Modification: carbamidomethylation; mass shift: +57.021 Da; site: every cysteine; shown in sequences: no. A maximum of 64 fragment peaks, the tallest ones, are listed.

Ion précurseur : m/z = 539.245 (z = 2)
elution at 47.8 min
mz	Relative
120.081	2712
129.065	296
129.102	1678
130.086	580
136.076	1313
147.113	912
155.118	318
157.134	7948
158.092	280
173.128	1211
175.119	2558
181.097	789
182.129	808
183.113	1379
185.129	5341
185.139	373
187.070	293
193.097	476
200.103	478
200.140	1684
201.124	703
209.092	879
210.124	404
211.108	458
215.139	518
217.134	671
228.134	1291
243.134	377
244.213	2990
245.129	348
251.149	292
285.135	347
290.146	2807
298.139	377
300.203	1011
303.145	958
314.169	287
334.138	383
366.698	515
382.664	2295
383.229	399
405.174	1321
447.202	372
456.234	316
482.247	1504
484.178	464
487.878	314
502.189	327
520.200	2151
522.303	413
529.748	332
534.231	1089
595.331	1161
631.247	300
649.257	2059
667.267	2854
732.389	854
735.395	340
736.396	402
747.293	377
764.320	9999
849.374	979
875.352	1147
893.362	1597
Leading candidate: ALEPFDDDR
Certainty: confident, 99%
Modifications: none
Theoretical neutral mass: 1076.4775 Da
Intensity explained: 60%
Bonds covered: 7 of 8
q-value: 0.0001
Protein: Uncharacterized protein (EHI_137110, C4M5Y9)
Residues: 94-102
Taxon: Entamoeba histolytica
Observed mass: 1076.475 Da
Explained peaks: 175.119 (y1) | 290.146 (y2) | 405.174 (y3) | 520.200 (y4) | 667.267 (y5) | 334.138 (y5^2) | 764.320 (y6) | 382.664 (y6^2) | 893.362 (y7) | 185.129 (b2) | 314.169 (b3) | 158.092 (y1-NH3) | 502.189 (y4-H2O) | 649.257 (y5-H2O) | 747.293 (y6-NH3) | 875.352 (y7-H2O) | 157.134 (a2) | 215.139 (int LE-CO) | 217.134 (int PF-CO) | 243.134 (int LE) | 245.129 (int PF) | 120.081 (imm(F))

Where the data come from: Organism: Entamoeba histolytica HM-1:IMSS. Recorded for this sample: strain: HM-1:IMSS; material: trophozoites; genotype: HA-EhRacM overexpression; treatment: DSP crosslinking; medium: BIS medium; extract: anti-HA co-immunoprecipitation eluate. Protease: trypsin. MS/MS acquired on Orbitrap Fusion Lumos.